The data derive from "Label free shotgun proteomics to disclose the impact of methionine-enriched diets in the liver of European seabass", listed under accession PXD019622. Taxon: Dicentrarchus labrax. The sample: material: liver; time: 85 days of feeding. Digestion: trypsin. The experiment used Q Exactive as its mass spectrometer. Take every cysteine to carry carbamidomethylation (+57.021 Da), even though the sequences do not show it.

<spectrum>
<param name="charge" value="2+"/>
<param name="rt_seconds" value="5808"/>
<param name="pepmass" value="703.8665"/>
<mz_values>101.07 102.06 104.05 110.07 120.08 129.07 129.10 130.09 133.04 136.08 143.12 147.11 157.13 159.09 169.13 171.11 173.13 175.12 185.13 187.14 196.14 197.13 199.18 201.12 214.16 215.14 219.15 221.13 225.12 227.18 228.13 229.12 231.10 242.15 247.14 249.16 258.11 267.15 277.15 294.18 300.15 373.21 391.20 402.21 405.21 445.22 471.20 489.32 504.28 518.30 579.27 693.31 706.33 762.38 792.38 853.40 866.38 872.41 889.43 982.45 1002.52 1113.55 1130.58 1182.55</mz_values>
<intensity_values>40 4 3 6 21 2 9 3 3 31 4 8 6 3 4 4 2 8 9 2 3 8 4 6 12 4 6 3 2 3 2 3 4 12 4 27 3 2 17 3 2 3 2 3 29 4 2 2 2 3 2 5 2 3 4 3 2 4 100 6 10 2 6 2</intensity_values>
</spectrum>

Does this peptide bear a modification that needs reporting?
No, there is none to report.

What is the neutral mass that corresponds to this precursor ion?
A neutral mass of 1405.718 Da follows from (m/z − 1.00728) × 2.

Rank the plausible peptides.
YLQIPVNCPFR (confidence 99%)

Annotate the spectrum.
101.07 (imm. Q); 120.08 (imm. F); 133.04 (imm. C(cam)); 136.08 (imm. Y); 169.13 (int. PV-28); 175.12 (y1); 197.13 (int. PV); 214.16 (int. LQ-28); 242.15 (int. LQ); 249.16 (a2); 277.15 (b2); 402.21 (y3-17); 405.21 (b3); 445.22 (y7^2); 471.20 (int. PVNC); 518.30 (b4); 579.27 (y4); 693.31 (y5); 792.38 (y6); 872.41 (y7-17); 889.43 (y7); 1002.52 (y8); 1113.55 (y9-17); 1130.58 (y9)

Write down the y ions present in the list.
y1, y4, y5, y6, y7, y8 and y9.